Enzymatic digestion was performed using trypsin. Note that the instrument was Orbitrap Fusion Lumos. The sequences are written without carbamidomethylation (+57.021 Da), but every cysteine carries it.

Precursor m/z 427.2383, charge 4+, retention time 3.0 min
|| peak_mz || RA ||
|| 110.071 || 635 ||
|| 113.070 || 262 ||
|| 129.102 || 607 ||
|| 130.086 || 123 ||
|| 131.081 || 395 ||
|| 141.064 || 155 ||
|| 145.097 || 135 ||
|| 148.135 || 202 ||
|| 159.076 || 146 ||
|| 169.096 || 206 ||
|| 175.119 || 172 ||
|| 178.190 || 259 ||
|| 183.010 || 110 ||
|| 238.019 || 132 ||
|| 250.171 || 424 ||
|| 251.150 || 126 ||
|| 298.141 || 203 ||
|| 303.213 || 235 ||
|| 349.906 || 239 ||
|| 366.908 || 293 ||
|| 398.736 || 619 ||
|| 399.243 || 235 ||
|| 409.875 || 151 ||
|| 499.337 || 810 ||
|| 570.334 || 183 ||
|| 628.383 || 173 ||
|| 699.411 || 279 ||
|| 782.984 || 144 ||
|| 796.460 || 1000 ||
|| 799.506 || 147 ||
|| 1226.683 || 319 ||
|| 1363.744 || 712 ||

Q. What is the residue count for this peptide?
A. Number of residues: 16.

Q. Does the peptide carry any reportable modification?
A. None to report.

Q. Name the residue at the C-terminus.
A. Arginine (R).

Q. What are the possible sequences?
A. GTALHSSQKPAEPVKR (prob. 99%)

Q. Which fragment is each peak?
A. y1 175.12; y2 303.21; y4 499.34; y4++ 250.17; y5 628.38; y6 699.41; y7 796.46; y7++ 398.74; y10++ 570.33; y11 1226.68; y12 1363.74; b2 159.08; b2-H2O 141.06; a2 131.08; int PA 169.10; int LH 251.15; int PAE 298.14; immonium H 110.07

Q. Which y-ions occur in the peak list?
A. y1, y2, y4, y5, y6, y7, y10, y11 and y12.

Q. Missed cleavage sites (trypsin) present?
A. Cleavage was missed after K15, for a total of 1.

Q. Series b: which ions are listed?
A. b2.

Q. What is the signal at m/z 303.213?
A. The peak at m/z 303.213 belongs to y2, i.e. the last 2 residues (KR), charge 1+.